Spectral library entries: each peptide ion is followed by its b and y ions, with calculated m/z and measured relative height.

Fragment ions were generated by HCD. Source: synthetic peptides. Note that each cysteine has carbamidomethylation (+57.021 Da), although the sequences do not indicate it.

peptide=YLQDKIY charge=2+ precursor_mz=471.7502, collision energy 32
182.081, int 97 = y1
277.155, int 60 = b2
295.165, int 19 = y2
324.671, int 9 = b5++
333.676, int 3 = y5++
390.219, int 13 = y6++
405.213, int 19 = b3
423.260, int 47 = y3
520.240, int 18 = b4
538.287, int 46 = y4
648.335, int 100 = b5
666.346, int 86 = y5
761.419, int 32 = b6
779.430, int 39 = y6

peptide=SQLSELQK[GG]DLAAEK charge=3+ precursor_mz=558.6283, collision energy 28
147.113, int 14 = y1
216.098, int 78 = b2
276.155, int 7 = y2
329.182, int 10 = b3
347.193, int 15 = y3
418.230, int 14 = y4
444.743, int 9 = y7++
508.772, int 9 = y8++
531.314, int 14 = y5
545.257, int 2 = b5
565.314, int 23 = y9++
629.836, int 9 = y10++
646.341, int 28 = y6
658.341, int 4 = b6
664.346, int 5 = b11++
673.352, int 56 = y11++
729.894, int 100 = y12++
786.399, int 3 = b7
888.479, int 25 = y7
1016.537, int 14 = y8
1129.621, int 7 = y9
1258.664, int 3 = y10

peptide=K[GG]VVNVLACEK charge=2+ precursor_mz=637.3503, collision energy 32
147.113, int 10 = y1
276.155, int 8 = y2
342.214, int 16 = b2
436.186, int 21 = y3
441.282, int 13 = b3
507.223, int 26 = y4
620.307, int 26 = y5
654.393, int 4 = b5
719.376, int 14 = y6
833.419, int 42 = y7
838.515, int 4 = b7
932.487, int 100 = y8
1031.555, int 16 = y9

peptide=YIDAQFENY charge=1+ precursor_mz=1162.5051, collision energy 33
182.081, int 6 = y1
277.155, int 45 = b2
296.124, int 20 = y2
392.182, int 100 = b3
463.219, int 40 = b4
572.235, int 6 = y4
591.277, int 30 = b5
700.294, int 2 = y5
738.346, int 15 = b6
867.388, int 4 = b7
981.431, int 1 = b8

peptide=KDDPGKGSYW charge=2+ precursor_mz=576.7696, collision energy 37
205.097, int 34 = y1
244.129, int 16 = b2
359.156, int 39 = b3
368.160, int 12 = y2
513.230, int 6 = b5
640.309, int 13 = y5
641.325, int 13 = b6
697.330, int 10 = y6
698.347, int 5 = b7
785.379, int 10 = b8
794.383, int 100 = y7
909.410, int 7 = y8
948.442, int 13 = b9
1024.437, int 10 = y9